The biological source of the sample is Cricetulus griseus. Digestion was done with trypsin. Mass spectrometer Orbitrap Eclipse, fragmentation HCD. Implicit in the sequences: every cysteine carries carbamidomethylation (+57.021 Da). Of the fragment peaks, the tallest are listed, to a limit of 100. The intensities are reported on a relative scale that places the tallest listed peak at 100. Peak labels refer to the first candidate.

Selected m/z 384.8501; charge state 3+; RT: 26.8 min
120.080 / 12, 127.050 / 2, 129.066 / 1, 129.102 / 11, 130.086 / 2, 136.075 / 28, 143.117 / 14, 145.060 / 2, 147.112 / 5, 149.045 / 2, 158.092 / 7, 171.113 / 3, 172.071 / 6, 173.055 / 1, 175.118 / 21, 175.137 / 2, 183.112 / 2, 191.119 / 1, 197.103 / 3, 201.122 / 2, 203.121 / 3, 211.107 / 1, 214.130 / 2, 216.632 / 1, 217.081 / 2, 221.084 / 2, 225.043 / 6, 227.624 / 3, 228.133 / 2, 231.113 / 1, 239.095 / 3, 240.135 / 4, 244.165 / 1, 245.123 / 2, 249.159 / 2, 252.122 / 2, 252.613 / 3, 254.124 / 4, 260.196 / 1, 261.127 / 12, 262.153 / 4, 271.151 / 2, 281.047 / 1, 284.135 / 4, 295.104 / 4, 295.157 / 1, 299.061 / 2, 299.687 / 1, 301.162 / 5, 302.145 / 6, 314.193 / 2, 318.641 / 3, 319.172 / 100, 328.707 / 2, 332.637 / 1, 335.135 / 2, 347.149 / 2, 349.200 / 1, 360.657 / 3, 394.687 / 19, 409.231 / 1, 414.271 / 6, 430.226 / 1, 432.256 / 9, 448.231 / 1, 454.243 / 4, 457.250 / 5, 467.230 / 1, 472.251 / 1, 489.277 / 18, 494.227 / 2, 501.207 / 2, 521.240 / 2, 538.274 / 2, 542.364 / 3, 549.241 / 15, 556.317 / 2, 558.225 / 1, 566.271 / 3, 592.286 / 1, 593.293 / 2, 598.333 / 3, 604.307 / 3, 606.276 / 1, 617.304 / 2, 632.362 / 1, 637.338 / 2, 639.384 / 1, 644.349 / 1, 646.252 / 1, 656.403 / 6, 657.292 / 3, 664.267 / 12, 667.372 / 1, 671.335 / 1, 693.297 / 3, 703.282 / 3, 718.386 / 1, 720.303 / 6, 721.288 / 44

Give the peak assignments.
175.118 -> y1 +R, 262.153 -> y2 +S, 319.172 -> y3 +G, 432.256 -> y4 +I, 216.632 -> y4^2, 489.277 -> y5 +G, 604.307 -> y6 +D, 214.130 -> b2 +GR, 271.151 -> b3 +G, 549.241 -> b5 +DY, 664.267 -> b6 +D, 332.637 -> b6^2, 721.288 -> b7 +G, 158.092 -> y1-NH3, 245.123 -> y2-NH3, 301.162 -> y3-H2O, 302.145 -> y3-NH3, 472.251 -> y5-NH3, 197.103 -> b2-NH3, 254.124 -> b3-NH3, 646.252 -> b6-H2O, 703.282 -> b7-H2O, 693.297 -> a7, 127.050 -> int(GS-H2O), 143.117 -> int(GI-CO), 145.060 -> int(GS), 171.113 -> int(GI), 173.055 -> int(GD), 228.133 -> int(GIG), 136.075 -> immonium Y

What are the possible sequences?
GRGDYDGIGSR
Estimated probability: 99%
Lower-ranked matches: none

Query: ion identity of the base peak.
The ion y3 accounts for m/z 319.172: the last 3 residues (GSR), charge 1+.

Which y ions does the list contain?
y1, y2, y3, y4, y5 and y6.

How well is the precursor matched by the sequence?
That is an error of -3.0 ppm, since the calculated m/z is 384.8513.